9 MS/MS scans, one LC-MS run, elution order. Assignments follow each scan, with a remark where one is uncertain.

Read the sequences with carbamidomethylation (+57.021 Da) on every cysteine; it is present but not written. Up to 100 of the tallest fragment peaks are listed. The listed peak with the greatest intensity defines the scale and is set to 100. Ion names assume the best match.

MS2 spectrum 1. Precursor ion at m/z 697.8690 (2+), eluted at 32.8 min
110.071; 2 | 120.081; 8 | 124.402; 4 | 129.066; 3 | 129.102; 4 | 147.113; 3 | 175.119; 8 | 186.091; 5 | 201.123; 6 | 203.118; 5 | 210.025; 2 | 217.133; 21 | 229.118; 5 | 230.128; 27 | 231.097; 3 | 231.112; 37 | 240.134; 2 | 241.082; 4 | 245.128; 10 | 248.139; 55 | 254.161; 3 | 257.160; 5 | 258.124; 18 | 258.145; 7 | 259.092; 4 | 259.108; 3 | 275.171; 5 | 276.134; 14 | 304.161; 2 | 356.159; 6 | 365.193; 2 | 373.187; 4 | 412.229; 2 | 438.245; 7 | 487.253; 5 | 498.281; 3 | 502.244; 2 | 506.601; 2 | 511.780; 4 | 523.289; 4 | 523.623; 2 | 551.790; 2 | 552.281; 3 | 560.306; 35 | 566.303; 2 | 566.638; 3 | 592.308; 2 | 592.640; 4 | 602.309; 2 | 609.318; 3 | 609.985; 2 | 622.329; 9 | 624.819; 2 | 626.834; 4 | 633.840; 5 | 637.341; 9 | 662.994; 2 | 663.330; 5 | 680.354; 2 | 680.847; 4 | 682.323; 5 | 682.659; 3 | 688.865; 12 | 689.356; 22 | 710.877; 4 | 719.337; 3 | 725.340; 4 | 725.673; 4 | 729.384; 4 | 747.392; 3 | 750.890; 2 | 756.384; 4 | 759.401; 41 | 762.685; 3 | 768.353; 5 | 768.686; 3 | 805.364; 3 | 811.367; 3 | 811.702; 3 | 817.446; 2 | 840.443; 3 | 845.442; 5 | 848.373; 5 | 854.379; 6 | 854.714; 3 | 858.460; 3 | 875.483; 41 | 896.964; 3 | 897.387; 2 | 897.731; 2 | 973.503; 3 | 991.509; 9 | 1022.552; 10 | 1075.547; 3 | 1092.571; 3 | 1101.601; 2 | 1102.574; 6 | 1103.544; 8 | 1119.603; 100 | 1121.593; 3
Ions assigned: 147.113 (y1 +K), 275.171 (y2 +Q), 412.229 (y3 +H), 622.329 (y5 +P(+15.99)P), 875.483 (y7 +PR), 438.245 (y7++), 1022.552 (y8 +F), 511.780 (y8++), 1119.603 (y9 +P), 560.306 (y9++), 633.840 (y10++ +F), 276.134 (b2 +QF), 373.187 (b3 +P), 624.819 (b10++), 129.102 (y1-H2O), 257.160 (y2-H2O), 258.145 (y2-NH3), 858.460 (y7-NH3), 258.124 (b2-H2O), 259.108 (b2-NH3), 356.159 (b3-NH3), 502.244 (b4-H2O), 756.384 (b6-NH3), 1103.544 (b9-NH3), 248.139 (a2), 688.865 (prec-H2O++), 689.356 (prec-NH3++), 217.133 (FP-CO internal), 245.128 (FP internal), 254.161 (PR internal), 498.281 (PFPR internal), 110.071 (H immonium), 120.081 (F immonium)
Hits:
1. QFPFPRP(+15.99)PHQK (35%)
2. QFPFPRPP(+15.99)HQK (35%)
3. something unlisted (30%)
Localization is not certain.

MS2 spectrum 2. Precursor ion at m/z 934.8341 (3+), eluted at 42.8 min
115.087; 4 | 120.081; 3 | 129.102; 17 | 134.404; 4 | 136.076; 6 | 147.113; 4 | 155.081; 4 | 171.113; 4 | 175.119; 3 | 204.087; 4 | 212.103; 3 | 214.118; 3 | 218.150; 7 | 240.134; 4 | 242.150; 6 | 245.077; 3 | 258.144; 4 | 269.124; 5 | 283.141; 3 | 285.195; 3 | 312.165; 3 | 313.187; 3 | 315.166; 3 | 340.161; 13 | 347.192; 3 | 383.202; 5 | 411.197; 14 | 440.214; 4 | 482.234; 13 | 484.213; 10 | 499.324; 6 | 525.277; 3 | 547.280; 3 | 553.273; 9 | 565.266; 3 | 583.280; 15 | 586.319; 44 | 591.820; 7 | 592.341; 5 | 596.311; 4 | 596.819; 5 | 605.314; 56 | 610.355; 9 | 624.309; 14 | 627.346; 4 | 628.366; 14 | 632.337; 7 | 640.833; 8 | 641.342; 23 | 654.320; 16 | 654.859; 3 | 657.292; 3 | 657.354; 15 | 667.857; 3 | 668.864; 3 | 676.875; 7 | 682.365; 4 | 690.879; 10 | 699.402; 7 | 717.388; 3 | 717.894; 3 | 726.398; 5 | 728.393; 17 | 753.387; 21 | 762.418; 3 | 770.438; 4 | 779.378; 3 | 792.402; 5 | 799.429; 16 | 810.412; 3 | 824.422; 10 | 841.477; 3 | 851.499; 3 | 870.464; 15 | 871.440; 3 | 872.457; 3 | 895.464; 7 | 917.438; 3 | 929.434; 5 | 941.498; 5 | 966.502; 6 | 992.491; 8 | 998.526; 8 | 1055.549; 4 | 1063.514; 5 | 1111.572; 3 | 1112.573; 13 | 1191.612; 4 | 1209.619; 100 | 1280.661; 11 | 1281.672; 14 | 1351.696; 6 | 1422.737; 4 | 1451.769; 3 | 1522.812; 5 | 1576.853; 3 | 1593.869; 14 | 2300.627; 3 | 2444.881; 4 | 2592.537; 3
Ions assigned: 147.113 (y1 +K), 699.402 (y7), 770.438 (y8 +A), 941.498 (y11 +GGG), 998.526 (y12 +G), 1055.549 (y13 +G), 1112.573 (y14 +G), 1209.619 (y15 +P), 605.314 (y15++), 1280.661 (y16 +A), 640.833 (y16++), 1351.696 (y17 +A), 1422.737 (y18 +A), 258.144 (b2 +EK), 628.366 (b6), 1111.572 (b13), 1281.672 (b15 +VA), 641.342 (b15++), 690.879 (b16++ +V), 1451.769 (b17 +A), 726.398 (b17++), 1522.812 (b18 +A), 1593.869 (b19 +A), 129.102 (y1-H2O), 1191.612 (y15-H2O), 596.311 (y15-H2O++), 240.134 (b2-H2O), 610.355 (b6-H2O), 547.280 (b13-H2O++), 596.819 (b14-H2O++), 632.337 (b15-H2O++), 717.388 (b17-H2O++), 155.081 (PG internal), 171.113 (AV internal), 212.103 (PGG internal), 214.118 (AAA internal), 242.150 (AVA internal), 269.124 (PGGG internal), 283.141 (APGG internal), 313.187 (AVAA internal), 717.894 (b17-H2O++ iso1)
Hits:
1. EKLASVPSGGGGAVAVAAAPGGGGGGAAPAAE(+14.02)VK (35%)
2. something unlisted (65%)

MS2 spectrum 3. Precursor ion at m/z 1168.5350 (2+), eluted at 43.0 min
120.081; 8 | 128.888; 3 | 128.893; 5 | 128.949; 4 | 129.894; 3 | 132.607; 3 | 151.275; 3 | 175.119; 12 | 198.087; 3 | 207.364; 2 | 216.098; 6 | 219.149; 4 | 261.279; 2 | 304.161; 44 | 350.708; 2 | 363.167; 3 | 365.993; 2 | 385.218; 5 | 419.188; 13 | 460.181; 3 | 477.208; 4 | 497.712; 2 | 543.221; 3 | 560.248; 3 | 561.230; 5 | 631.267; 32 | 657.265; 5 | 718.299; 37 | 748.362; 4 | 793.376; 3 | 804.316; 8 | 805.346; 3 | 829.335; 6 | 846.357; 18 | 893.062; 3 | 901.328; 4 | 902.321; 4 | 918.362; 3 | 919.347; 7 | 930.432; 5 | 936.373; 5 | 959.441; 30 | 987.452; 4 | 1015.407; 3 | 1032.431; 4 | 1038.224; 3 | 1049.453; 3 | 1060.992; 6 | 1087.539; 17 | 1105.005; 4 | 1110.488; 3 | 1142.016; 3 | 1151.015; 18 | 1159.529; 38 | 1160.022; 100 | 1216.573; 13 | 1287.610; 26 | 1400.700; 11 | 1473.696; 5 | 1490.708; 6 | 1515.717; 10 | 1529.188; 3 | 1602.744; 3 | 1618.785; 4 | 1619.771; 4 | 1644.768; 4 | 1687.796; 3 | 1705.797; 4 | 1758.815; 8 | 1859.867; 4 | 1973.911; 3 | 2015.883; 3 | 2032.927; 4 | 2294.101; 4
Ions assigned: 175.119 (y1 +R), 304.161 (y2 +E), 419.188 (y3 +D), 631.267 (y5 +PD), 718.299 (y6 +S), 846.357 (y7 +Q), 959.441 (y8 +L), 1087.539 (y9 +K), 1216.573 (y10 +E), 1287.610 (y11 +A), 1400.700 (y12 +I), 1515.717 (y13 +D), 1644.768 (y14 +E), 1758.815 (y15 +N), 1859.867 (y16 +T), 930.432 (y16++), 1973.911 (y17 +N), 987.452 (y17++), 1060.992 (y18++ +F), 216.098 (b2 +QS), 363.167 (b3 +F), 477.208 (b4 +N), 936.373 (b8), 1049.453 (b9 +I), 1490.708 (b13), 1705.797 (b15 +QS), 2032.927 (b18 +PDD), 829.335 (y7-NH3), 198.087 (b2-H2O), 460.181 (b4-NH3), 560.248 (b5-H2O), 561.230 (b5-NH3), 804.316 (b7-NH3), 918.362 (b8-H2O), 919.347 (b8-NH3), 1032.431 (b9-NH3), 1473.696 (b13-NH3), 1687.796 (b15-H2O), 2015.883 (b18-NH3), 1159.529 (prec-H2O++), 1160.022 (prec-NH3++), 120.081 (F immonium)
Hits:
1. QSFNTNEDIAEKLQSPDDER (99%)
Chemical formula: C96H150N28O40
Backbone bonds with an ion: 17 of 19
Species: Glycine max
Cleavage: one end was not made by the enzyme

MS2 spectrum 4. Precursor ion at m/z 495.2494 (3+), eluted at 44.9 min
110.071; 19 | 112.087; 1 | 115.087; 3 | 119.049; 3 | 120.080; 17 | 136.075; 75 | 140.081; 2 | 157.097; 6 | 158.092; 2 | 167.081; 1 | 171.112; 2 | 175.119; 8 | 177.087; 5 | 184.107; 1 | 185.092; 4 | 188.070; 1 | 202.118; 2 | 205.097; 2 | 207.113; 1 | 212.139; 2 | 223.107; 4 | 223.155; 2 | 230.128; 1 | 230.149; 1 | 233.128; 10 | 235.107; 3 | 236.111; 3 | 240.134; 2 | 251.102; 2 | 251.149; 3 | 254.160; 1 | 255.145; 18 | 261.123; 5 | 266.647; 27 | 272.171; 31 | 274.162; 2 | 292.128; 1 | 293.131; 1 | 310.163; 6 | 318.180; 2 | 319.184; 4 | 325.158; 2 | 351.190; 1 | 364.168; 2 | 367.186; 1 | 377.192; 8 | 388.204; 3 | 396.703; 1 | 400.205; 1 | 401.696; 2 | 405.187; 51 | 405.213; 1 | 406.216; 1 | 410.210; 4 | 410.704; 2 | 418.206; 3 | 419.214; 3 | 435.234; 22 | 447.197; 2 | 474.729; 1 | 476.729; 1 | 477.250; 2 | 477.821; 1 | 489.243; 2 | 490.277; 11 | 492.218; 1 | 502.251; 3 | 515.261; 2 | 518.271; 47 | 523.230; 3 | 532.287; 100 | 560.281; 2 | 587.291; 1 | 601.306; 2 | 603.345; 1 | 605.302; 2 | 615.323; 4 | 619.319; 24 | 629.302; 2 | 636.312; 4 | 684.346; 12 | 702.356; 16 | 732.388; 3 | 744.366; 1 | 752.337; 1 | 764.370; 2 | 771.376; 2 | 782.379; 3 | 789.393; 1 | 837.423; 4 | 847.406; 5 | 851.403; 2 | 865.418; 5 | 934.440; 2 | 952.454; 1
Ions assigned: 175.119 (y1 +R), 272.171 (y2 +P), 435.234 (y3 +Y), 532.287 (y4 +P), 266.647 (y4++), 619.319 (y5 +S), 310.163 (y5++), 782.379 (y6 +Y), 405.187 (b4), 518.271 (b5 +L), 615.323 (b6 +P), 702.356 (b7 +S), 865.418 (b8 +Y), 952.454 (b9 +S), 476.729 (b9++), 158.092 (y1-NH3), 254.160 (y2-H2O), 255.145 (y2-NH3), 418.206 (y3-NH3), 515.261 (y4-NH3), 601.306 (y5-H2O), 764.370 (y6-H2O), 851.403 (y7-H2O), 474.729 (y8-H2O++), 251.102 (b3-NH3), 684.346 (b7-H2O), 847.406 (b8-H2O), 934.440 (b9-H2O), 240.134 (a3), 377.192 (a4), 490.277 (a5), 837.423 (a8), 489.243 (prec-H2O+++), 157.097 (PS-CO internal), 167.081 (PS-H2O internal), 171.112 (GL internal), 185.092 (PS internal), 223.155 (LH-CO internal), 233.128 (PY-CO internal), 251.149 (LH internal), 261.123 (PY internal), 110.071 (H immonium), 112.087 (R-NH3 immonium), 136.075 (Y immonium)
Hits:
1. N(-17.03)GLHLPSYSPYPR (70%)
2. something unlisted (30%)

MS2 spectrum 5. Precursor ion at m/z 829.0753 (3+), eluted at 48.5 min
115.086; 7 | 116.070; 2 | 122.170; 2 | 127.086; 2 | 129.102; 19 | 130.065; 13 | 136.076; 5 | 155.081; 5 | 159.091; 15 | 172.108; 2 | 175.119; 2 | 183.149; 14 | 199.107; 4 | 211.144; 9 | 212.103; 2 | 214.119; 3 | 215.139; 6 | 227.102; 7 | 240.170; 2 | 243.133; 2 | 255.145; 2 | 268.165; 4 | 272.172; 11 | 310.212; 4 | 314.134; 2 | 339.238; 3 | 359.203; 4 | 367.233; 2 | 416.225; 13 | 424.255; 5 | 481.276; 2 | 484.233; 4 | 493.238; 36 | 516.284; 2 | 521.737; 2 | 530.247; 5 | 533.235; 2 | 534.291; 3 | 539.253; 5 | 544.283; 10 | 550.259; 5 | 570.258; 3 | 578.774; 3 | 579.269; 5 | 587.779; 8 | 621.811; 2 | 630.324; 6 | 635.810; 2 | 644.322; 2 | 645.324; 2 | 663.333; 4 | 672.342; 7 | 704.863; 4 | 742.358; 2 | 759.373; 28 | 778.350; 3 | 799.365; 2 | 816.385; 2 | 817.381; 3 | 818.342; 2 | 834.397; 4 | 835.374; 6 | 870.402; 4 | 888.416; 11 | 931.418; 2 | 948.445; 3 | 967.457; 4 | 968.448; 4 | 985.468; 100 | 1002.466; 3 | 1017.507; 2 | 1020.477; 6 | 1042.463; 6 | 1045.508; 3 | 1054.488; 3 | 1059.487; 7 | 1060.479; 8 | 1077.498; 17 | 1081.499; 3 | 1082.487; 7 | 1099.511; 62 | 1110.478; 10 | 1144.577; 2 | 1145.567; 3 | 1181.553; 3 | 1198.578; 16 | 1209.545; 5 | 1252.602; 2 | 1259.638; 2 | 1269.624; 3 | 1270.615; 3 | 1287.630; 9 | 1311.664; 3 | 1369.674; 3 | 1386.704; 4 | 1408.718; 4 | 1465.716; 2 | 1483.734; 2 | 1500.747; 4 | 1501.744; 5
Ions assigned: 175.119 (y1 +R), 272.172 (y2 +P), 359.203 (y3 +S), 416.225 (y4 +G), 544.283 (y5 +Q), 672.342 (y6 +Q), 759.373 (y7 +S), 888.416 (y8 +E), 985.468 (y9 +P), 493.238 (y9++), 1099.511 (y10 +N), 550.259 (y10++), 1198.578 (y11 +V), 1311.664 (y12 +L), 1408.718 (y13 +P), 704.863 (y13++), 243.133 (b2 +EL), 534.291 (b4 +KY), 663.333 (b5 +E), 834.397 (b7 +GN), 1020.477 (b8 +W), 1077.498 (b9 +G), 539.253 (b9++), 587.779 (b10++ +P), 1287.630 (b11 +L), 644.322 (b11++), 1386.704 (b12 +V), 1500.747 (b13 +N), 255.145 (y2-NH3), 870.402 (y8-H2O), 967.457 (y9-H2O), 968.448 (y9-NH3), 484.233 (y9-H2O++), 1081.499 (y10-H2O), 1082.487 (y10-NH3), 1181.553 (y11-NH3), 516.284 (b4-H2O), 645.324 (b5-H2O), 816.385 (b7-H2O), 1002.466 (b8-H2O), 1059.487 (b9-H2O), 1060.479 (b9-NH3), 530.247 (b9-H2O++), 578.774 (b10-H2O++), 579.269 (b10-NH3++), 1269.624 (b11-H2O), 1270.615 (b11-NH3), 635.810 (b11-NH3++), 1369.674 (b12-NH3), 215.139 (a2), 1259.638 (a11), 127.086 (GP-CO internal), 155.081 (GP internal), 183.149 (PL-CO internal), 199.107 (PE-CO internal), 211.144 (PL internal), 212.103 (NP internal), 214.119 (VN internal), 227.102 (PE internal), 268.165 (GPL internal), 310.212 (PLV internal), 314.134 (PES internal), 367.233 (GPLV internal), 424.255 (PLVN internal), 136.076 (Y immonium), 159.091 (W immonium), 1501.744 (b13 iso1)
Hits:
1. ELKYEGNWGPLVNPESQQGSPR (99%)
Chemical formula: C109H165N31O36
Backbone bonds with an ion: 18 of 21
Species: Glycine max
Cleavage: one end was not made by the enzyme

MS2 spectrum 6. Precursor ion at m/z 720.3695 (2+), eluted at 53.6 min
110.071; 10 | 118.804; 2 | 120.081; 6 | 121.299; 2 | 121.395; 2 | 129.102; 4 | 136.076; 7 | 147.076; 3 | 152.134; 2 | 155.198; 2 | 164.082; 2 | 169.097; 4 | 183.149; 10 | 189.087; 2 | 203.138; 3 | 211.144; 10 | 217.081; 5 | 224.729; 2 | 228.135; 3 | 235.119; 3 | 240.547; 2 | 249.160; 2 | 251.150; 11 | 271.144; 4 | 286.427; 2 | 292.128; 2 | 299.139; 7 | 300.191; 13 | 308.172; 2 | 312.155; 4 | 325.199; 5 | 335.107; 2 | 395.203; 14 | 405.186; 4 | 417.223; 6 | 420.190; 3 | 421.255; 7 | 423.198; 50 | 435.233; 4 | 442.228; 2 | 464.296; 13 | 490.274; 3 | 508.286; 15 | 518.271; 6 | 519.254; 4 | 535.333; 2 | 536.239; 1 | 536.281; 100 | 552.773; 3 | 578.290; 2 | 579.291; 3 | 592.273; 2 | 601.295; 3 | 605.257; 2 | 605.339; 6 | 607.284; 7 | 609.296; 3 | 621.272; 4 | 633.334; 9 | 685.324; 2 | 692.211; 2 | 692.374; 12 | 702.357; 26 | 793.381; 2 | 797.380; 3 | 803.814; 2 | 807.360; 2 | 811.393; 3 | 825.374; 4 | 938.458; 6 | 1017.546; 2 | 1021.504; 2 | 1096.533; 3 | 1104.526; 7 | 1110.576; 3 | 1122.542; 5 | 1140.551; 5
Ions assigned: 203.138 (y2 +LA), 300.191 (y3 +P), 1110.576 (y11), 217.081 (b2 +DT), 825.374 (b8), 938.458 (b9 +I), 1140.551 (b11 +TT), 518.271 (y10-H2O++), 312.155 (b3-H2O), 807.360 (b8-H2O), 1122.542 (b11-H2O), 189.087 (a2), 797.380 (a8), 110.071 (H immonium)
Hits:
1. DTIGSVDHITTPLA (85%)
2. something unlisted (15%)
Chemical formula: C62H102N16O23
Backbone bonds with an ion: 6 of 13
Species: Glycine max
Cleavage: one end was not made by the enzyme

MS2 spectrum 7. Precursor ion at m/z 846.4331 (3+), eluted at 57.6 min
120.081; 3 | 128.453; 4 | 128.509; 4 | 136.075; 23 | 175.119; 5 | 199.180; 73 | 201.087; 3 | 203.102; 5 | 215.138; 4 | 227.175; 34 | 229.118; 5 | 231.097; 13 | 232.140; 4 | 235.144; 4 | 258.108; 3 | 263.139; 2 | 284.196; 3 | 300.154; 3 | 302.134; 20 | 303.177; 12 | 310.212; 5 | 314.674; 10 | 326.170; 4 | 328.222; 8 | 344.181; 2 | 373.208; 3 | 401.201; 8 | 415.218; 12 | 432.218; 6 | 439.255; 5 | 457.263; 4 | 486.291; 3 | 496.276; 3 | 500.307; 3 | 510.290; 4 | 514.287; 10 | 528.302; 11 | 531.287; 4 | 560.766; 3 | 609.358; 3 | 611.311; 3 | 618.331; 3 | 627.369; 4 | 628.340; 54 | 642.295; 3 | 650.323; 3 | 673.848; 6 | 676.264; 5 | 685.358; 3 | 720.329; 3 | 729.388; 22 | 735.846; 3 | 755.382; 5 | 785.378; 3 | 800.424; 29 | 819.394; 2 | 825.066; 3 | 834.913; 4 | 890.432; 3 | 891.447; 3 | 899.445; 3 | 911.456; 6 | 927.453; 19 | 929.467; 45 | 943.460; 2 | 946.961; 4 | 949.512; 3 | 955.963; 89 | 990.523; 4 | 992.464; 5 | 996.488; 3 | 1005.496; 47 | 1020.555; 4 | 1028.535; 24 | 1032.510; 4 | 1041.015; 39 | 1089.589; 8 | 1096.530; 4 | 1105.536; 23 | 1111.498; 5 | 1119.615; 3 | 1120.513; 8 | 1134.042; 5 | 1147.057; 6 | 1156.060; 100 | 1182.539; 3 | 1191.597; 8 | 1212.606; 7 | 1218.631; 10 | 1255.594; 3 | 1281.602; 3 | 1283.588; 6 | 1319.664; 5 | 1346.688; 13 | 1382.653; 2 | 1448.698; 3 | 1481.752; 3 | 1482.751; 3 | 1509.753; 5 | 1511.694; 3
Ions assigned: 175.119 (y1 +R), 232.140 (y2 +G), 303.177 (y3 +A), 432.218 (y4 +E), 531.287 (y5 +V), 628.340 (y6 +P), 314.674 (y6++), 729.388 (y7 +T), 800.424 (y8 +A), 929.467 (y9 +E), 1028.535 (y10 +V), 1191.597 (y11 +Y), 1319.664 (y12 +Q), 735.846 (y13++ +E(+21.98)), 785.378 (y14++ +V), 834.913 (y15++ +V), 927.453 (y17++ +GQ), 955.963 (y18++ +G), 1005.496 (y19++ +V), 1041.015 (y20++ +A), 1105.536 (y21++ +E), 1156.060 (y22++ +T), 1212.606 (y23++ +I), 227.175 (b2 +II), 328.222 (b3 +T), 457.263 (b4 +E), 528.302 (b5 +A), 627.369 (b6 +V), 1218.631 (b12), 1346.688 (b13 +Q), 1509.753 (b14 +Y), 611.311 (y6-NH3), 911.456 (y9-H2O), 890.432 (y16-NH3++), 946.961 (y18-H2O++), 996.488 (y19-H2O++), 1032.510 (y20-NH3++), 1096.530 (y21-H2O++), 1147.057 (y22-H2O++), 310.212 (b3-H2O), 439.255 (b4-H2O), 510.290 (b5-H2O), 609.358 (b6-H2O), 199.180 (a2), 500.307 (a5), 1481.752 (a14), 201.087 (EA internal), 203.102 (TE-CO internal), 215.138 (IT internal), 229.118 (VE internal), 231.097 (TE internal), 235.144 (YV-CO internal), 258.108 (EAG internal), 263.139 (YV internal), 300.154 (EAV internal), 302.134 (TEA internal), 326.170 (PVE internal), 344.181 (ITE internal), 401.201 (TEAV internal), 415.218 (ITEA internal), 136.075 (Y immonium), 1482.751 (a14 iso1)
Hits:
1. IITEAVGGQVVEQYVEATPVEAGR plus a sodium ion in place of a proton (+21.982 Da), site not determined (90%)

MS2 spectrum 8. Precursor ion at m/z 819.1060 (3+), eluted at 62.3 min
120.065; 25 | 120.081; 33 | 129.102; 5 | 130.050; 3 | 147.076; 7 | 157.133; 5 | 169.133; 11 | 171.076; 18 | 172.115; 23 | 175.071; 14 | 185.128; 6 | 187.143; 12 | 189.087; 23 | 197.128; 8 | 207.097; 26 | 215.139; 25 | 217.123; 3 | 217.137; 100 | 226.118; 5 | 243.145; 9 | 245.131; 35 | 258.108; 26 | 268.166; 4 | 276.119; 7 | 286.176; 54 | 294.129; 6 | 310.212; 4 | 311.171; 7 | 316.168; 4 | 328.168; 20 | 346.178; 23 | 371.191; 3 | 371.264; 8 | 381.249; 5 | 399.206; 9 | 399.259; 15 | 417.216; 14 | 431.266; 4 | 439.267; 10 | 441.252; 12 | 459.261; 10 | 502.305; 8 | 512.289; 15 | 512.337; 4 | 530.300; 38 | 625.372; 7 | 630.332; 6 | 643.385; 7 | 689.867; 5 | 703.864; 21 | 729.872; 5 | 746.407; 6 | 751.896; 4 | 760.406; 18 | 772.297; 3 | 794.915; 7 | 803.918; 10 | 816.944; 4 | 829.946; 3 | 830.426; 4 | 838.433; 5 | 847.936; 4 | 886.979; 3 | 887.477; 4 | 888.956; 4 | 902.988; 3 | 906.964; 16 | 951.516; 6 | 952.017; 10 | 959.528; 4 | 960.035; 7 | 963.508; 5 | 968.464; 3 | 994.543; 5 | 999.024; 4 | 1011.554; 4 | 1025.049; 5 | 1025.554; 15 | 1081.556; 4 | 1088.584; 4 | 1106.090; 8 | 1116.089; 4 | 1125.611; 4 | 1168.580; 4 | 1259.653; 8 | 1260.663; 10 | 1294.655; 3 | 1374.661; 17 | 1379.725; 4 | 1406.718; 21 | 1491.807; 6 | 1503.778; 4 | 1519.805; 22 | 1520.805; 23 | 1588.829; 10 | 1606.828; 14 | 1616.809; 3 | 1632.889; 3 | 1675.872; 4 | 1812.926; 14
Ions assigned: 120.065 (y1 +T), 207.097 (y2 +S), 294.129 (y3 +S), 1374.661 (y12), 1616.809 (y14 +NK), 1812.926 (y16 +PV), 906.964 (y16++), 963.508 (y17++ +I), 999.024 (y18++ +A), 1106.090 (y20++ +TL), 245.131 (b2 +MI), 346.178 (b3 +T), 459.261 (b4 +L), 530.300 (b5 +A), 643.385 (b6 +I), 951.516 (b17++), 1025.049 (b18++ +F), 189.087 (y2-H2O), 276.119 (y3-H2O), 328.168 (b3-H2O), 441.252 (b4-H2O), 512.289 (b5-H2O), 625.372 (b6-H2O), 217.137 (a2), 431.266 (a4), 502.305 (a5), 147.076 (SS-CO internal), 157.133 (LA-CO internal), 169.133 (PV-CO internal), 175.071 (SS internal), 185.128 (LA internal), 187.143 (IT-CO internal), 197.128 (PV internal), 215.139 (IT internal), 243.145 (NK internal), 268.166 (TLA-H2O internal), 286.176 (TLA internal), 310.212 (IPV internal), 311.171 (PVN internal), 381.249 (AIPV internal), 399.259 (ITLA internal), 439.267 (PVNK internal), 120.081 (F immonium), 952.017 (b17++ iso1)
Hits:
1. MITLAIPVNKPGRFESFFLSST (99%)
Chemical formula: C114H179N27O31S
Backbone bonds with an ion: 12 of 21
Cleavage: one end was not made by the enzyme

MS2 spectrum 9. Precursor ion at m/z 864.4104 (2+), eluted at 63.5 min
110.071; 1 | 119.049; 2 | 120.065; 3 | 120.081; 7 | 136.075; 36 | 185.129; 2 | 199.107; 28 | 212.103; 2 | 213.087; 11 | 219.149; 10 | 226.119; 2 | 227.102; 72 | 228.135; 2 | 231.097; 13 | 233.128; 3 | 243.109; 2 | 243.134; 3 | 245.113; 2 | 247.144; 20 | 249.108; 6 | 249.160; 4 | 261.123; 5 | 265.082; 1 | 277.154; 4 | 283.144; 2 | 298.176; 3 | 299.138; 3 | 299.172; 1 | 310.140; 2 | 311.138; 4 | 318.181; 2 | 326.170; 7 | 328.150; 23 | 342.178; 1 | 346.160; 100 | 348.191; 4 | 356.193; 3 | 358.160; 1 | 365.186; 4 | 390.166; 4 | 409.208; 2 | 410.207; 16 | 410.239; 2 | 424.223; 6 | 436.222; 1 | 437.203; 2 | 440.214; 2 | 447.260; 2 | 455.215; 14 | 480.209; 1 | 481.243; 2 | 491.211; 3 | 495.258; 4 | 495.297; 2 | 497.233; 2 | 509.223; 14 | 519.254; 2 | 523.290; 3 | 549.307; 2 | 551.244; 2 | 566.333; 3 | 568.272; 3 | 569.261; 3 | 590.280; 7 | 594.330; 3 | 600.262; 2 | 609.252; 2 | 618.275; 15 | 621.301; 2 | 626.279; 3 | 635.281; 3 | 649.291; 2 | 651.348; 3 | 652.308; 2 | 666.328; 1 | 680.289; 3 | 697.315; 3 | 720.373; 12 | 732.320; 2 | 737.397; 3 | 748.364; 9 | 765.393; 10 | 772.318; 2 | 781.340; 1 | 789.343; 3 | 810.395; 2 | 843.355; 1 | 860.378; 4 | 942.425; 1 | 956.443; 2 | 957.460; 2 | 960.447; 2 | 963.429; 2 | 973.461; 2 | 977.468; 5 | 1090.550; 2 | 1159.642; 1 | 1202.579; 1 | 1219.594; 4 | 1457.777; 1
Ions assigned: 120.065 (y1 +T), 249.108 (y2 +E), 346.160 (y3 +P), 509.223 (y4 +Y), 963.429 (y8), 247.144 (b2 +VF), 410.207 (b3 +Y), 523.290 (b4 +L), 594.330 (b5 +A), 651.348 (b6 +G), 765.393 (b7 +N), 977.468 (b9 +PD), 1090.550 (b10 +I), 1219.594 (b11 +E), 231.097 (y2-H2O), 328.150 (y3-H2O), 491.211 (y4-H2O), 748.364 (b7-NH3), 960.447 (b9-NH3), 1202.579 (b11-NH3), 219.149 (a2), 495.297 (a4), 566.333 (a5), 737.397 (a7), 185.129 (LA internal), 199.107 (PE-CO internal), 212.103 (NP internal), 213.087 (PD internal), 227.102 (PE internal), 233.128 (YP-CO internal), 243.109 (AGN internal), 243.134 (IE internal), 249.160 (YL-CO internal), 261.123 (YP internal), 277.154 (YL internal), 283.144 (FY-CO internal), 311.138 (FY internal), 326.170 (PDI internal), 348.191 (YLA internal), 356.193 (LAGN internal), 358.160 (DIE internal), 390.166 (EYP internal), 424.223 (FYL internal), 440.214 (NPDI internal), 455.215 (PDIE internal), 495.258 (FYLA internal), 618.275 (PDIEY internal), 120.081 (F immonium), 136.075 (Y immonium)
Hits:
1. VFYLAGNPDIEYPET (99%)
Chemical formula: C81H114N16O26
Backbone bonds with an ion: 12 of 14
Species: Glycine max
Cleavage: one end was not made by the enzyme

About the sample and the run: Proteolytic enzyme: trypsin. Instrument: Orbitrap Exploris 480 (fragmentation by HCD).